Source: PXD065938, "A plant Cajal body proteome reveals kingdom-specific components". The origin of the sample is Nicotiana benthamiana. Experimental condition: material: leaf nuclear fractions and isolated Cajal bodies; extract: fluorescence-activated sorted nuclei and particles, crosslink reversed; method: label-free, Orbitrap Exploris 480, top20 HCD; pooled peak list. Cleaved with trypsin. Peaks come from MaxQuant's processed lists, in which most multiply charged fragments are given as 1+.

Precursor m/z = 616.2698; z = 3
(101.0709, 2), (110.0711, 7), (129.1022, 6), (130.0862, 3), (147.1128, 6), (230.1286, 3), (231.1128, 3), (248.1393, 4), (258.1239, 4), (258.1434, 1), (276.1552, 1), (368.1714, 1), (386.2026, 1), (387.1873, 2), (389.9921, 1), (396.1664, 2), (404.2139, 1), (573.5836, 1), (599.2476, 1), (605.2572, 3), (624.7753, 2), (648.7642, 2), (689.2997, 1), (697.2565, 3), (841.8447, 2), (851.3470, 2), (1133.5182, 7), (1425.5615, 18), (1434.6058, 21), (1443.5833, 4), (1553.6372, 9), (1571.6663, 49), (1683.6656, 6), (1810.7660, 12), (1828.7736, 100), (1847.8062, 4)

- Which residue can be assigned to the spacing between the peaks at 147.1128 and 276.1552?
  Here the gap is 129.0424, a match for glutamate (E) with its residue mass of 129.0426.

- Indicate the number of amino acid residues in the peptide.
  Number of residues: 15.

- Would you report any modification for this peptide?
  Nope.

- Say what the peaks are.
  {"a1": 101.0709, "Imm-H": 110.0711, "y1-H2O": 129.1022, "y1-NH3": 130.0862, "y1": 147.1128, "a2": 248.1393, "b2-H2O": 258.1239, "y2-H2O": 258.1434, "y2": 276.1552, "y3-H2O": 386.2026, "y3-NH3": 387.1873, "b3-NH3": 396.1664, "y3": 404.2139, "y14³⁺": 573.5836, "b10-H2O²⁺": 605.2572, "y10²⁺": 624.7753, "y11²⁺": 689.2997, "b6-NH3": 697.2565, "b14-H2O²⁺": 841.8447, "y9": 1133.5182, "y12": 1434.6058, "b12": 1443.5833, "b13-H2O": 1553.6372, "b14-NH3": 1683.6656}

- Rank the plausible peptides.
  QFHGEDQNRDTDQEK
Conf.: 99%